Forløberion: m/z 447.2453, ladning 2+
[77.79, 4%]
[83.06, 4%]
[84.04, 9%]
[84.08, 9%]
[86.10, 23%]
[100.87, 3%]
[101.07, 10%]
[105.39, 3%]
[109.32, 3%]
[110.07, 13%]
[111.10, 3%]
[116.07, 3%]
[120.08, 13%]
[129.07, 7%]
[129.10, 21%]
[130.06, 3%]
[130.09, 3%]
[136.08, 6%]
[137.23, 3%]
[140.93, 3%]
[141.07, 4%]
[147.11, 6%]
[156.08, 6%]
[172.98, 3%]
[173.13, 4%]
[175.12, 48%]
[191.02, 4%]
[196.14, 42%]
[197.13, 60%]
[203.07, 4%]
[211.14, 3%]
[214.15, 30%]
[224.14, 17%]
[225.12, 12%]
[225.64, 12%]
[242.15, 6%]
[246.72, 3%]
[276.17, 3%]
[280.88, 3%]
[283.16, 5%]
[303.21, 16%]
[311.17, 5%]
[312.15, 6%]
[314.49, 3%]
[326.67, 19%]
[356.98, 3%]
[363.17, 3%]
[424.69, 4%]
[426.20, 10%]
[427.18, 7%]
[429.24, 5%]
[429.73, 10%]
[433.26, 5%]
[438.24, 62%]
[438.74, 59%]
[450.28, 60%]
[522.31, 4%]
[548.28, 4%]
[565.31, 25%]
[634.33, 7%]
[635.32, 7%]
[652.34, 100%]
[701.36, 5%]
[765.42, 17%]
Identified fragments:
175.12,y1 +R
303.21,y2 +K
450.28,y3 +F
565.31,y4 +D
283.16,y4(2+)
652.34,y5 +S
326.67,y5(2+)
765.42,y6 +L
242.15,b2 +QL
433.26,y3-NH3
548.28,y4-NH3
634.33,y5-H2O
635.32,y5-NH3
224.14,b2-H2O
225.12,b2-NH3
311.17,b3-H2O
312.15,b3-NH3
426.20,b4-H2O
427.18,b4-NH3
701.36,b6-H2O
101.07,a1
214.15,a2
438.24,p-H2O(2+)
438.74,p-NH3(2+)
203.07,SD internal
276.17,FK internal
84.04,immonium Q-NH3
84.08,immonium K-NH3
86.10,immonium L/I
120.08,immonium F
Peptide: QLSDFKR
How sure: 99%
Next best: none in contention
Modified residues: none; Calculated monoisotopic mass: 892.4767 Da; Error: -0.7 ppm; Protein match: Small ribosomal subunit protein uS10 (rpsJ, A0A0H5B636); Taxon: Prevotella intermedia; Order taken from the database: none

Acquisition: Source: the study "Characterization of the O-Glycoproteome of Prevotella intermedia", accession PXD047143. Sample species: Prevotella intermedia ATCC 25611 = DSM 20706. Experimental condition: strain: ATCC 25611. The digest was prepared with trypsin. MS instrument: Orbitrap Fusion Lumos.